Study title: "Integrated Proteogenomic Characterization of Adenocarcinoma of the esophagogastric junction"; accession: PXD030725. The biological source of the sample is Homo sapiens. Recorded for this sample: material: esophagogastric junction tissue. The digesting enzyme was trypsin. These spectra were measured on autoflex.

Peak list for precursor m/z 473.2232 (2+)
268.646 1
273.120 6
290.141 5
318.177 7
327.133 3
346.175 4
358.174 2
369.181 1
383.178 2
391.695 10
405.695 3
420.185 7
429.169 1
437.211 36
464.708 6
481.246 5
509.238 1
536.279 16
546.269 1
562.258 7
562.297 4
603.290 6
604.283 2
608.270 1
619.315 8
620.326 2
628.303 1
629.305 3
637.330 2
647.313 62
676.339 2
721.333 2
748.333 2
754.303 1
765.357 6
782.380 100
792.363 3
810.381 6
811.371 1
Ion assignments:
y4^2: 268.65
y2-NH3: 273.12
y2: 290.14
b2: 327.13
int YT(-h2o)V: 346.18
y6-NH3^2: 383.18
y6^2: 391.70
y3-NH3: 420.19
y3: 437.21
precursor-NH3^2: 464.71
a4: 481.25
b4: 509.24
y4: 536.28
y5: 619.32
y6-NH3: 765.36
y6: 782.38
Top hit: YYT(-h2o)VFDR
Posterior probability: 90%
Modified residues: dehydration on T3
Elemental formula: C46H60N10O12
Error: -7.8 ppm
Matched intensity: 64%
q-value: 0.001
Stretches of unproven order: D6-R7